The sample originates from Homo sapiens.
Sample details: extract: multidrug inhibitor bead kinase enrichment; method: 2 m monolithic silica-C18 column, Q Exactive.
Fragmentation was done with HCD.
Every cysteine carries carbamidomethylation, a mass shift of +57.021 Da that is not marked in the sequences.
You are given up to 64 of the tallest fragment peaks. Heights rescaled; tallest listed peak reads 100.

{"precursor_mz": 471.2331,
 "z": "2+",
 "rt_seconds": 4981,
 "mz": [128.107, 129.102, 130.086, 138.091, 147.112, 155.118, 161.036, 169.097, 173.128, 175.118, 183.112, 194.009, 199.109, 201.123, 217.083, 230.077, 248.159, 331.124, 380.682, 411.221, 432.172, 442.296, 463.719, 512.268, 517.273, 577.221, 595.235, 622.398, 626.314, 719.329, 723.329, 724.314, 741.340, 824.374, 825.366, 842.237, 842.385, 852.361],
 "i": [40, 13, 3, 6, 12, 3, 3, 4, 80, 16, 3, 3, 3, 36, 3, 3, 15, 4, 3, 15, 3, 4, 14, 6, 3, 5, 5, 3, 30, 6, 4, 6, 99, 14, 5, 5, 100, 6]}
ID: VTDNTYTK
Probability: 99%
PTMs: none
Calculated mass: 940.4502 Da
Precursor mass error: +1.6 ppm
Intensity explained: 78%
Source protein: G2/mitotic-specific cyclin-B1 (CCNB1, P14635)
Location: 272-279
Observed mass: 940.452 Da
Order taken from the database: none
What each peak is: [(842.385, "y7"), (741.340, "y6"), (173.128, "a2"), (201.123, "b2"), (626.314, "y5"), (248.159, "y2"), (411.221, "y3"), (824.374, "y7-18"), (129.102, "y1-18"), (147.112, "y1"), (724.314, "y6-17"), (512.268, "y4"), (825.366, "y7-17"), (331.124, "TDN internal"), (723.329, "y6-18"), (130.086, "y1-17"), (217.083, "TD internal"), (230.077, "DN internal"), (183.112, "b2-18"), (432.172, "TDNT internal")]